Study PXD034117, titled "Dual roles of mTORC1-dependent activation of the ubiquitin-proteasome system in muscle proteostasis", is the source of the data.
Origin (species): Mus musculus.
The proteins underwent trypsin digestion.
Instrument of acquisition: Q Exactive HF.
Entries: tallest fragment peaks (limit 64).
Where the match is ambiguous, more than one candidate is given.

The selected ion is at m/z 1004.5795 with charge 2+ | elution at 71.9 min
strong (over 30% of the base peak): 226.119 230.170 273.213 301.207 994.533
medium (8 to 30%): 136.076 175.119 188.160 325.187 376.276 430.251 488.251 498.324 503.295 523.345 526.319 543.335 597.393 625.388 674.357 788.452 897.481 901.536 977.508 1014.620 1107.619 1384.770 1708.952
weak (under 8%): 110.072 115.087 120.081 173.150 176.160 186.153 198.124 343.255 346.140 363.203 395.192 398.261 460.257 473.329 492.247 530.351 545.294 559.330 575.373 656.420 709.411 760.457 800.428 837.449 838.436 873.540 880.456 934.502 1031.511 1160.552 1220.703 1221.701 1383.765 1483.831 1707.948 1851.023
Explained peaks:
175.119 → y1
503.295 → y4
800.428 → y7
897.481 → y8
994.533 → y9
1107.619 → y10
1220.703 → y11
1383.765 → y12
1707.948 → y15
301.207 → b1
398.261 → b2
526.319 → b3
625.388 → b4
788.452 → b5
901.536 → b6
1014.620 → b7
880.456 → y8-NH3
977.508 → y9-NH3
273.213 → a1
498.324 → a3
597.393 → a4
760.457 → a5
873.540 → a6
198.124 → internal-PQ-CO
226.119 → internal-PQ
325.187 → internal-PQV
363.203 → internal-PPPA
395.192 → internal-PPAE
488.251 → internal-PQVY
492.247 → internal-PPPAE
136.076 → immonium Y
230.170 → intact tag
1221.701 → y11 M+1
1384.770 → y12 M+1
1708.952 → y15 M+1
Suggested sequence: [TMT6plex]-APQVYILPPPAEQLSR (confidence 99%)
Calculated mass: 2007.1356 Da
Explained intensity: 76%
Cleavages seen: 11 of 15
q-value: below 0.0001
Precursor neutral mass: 2007.144 Da